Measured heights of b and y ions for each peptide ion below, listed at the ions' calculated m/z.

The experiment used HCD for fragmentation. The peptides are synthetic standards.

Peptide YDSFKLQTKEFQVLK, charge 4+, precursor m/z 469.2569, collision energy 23
BEGIN PEAKS
147.113:4 (y1)
279.098:17 (b2)
441.721:3 (b7^2)
454.610:3 (y11^3)
496.792:3 (y8^2)
503.633:7 (y12^3)
532.643:100 (y13^3)
570.986:93 (y14^3)
617.364:3 (y10^2)
681.411:3 (y11^2)
763.435:1 (y6)
END PEAKS

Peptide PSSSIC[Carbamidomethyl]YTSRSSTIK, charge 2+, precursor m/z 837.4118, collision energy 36
BEGIN PEAKS
147.113:36 (y1)
185.092:30 (b2)
260.197:8 (y2)
272.124:10 (b3)
359.156:41 (b4)
601.795:8 (y10^2)
778.442:10 (y7)
788.885:18 (y14^2)
879.489:35 (y8)
1042.553:47 (y9)
1202.583:100 (y10)
1315.667:23 (y11)
1402.699:16 (y12)
1489.732:7 (y13)
1576.764:7 (y14)
END PEAKS

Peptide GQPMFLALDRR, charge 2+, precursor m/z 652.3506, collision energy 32
BEGIN PEAKS
175.119:29 (y1)
186.087:25 (b2)
283.140:6 (b3)
331.220:56 (y2)
414.181:3 (b4)
445.764:3 (y7^2)
446.247:3 (y3)
559.331:2 (y4)
559.811:100 (y9^2)
561.249:4 (b5)
623.840:23 (y10^2)
630.368:6 (y5)
674.333:4 (b6)
743.452:4 (y6)
745.370:4 (b7)
858.454:2 (b8)
890.521:4 (y7)
973.481:4 (b9)
1021.561:2 (y8)
1118.614:10 (y9)
1129.582:5 (b10)
END PEAKS

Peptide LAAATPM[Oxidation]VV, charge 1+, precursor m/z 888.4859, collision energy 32
BEGIN PEAKS
185.128:3 (b2)
217.155:1 (y2)
256.166:6 (b3)
327.203:4 (b4)
364.190:8 (y3)
428.250:3 (b5)
461.243:100 (y4)
525.303:1 (b6)
562.291:8 (y5)
672.339:2 (b7)
771.407:2 (b8)
END PEAKS

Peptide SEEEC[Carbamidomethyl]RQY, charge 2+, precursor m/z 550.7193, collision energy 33
BEGIN PEAKS
182.081:9 (y1)
217.082:61 (b2)
310.140:2 (y2)
346.124:7 (b3)
466.241:12 (y3)
475.167:2 (b4)
626.271:44 (y4)
755.314:48 (y5)
791.299:5 (b6)
884.357:100 (y6)
919.357:5 (b7)
1013.399:3 (y7)
END PEAKS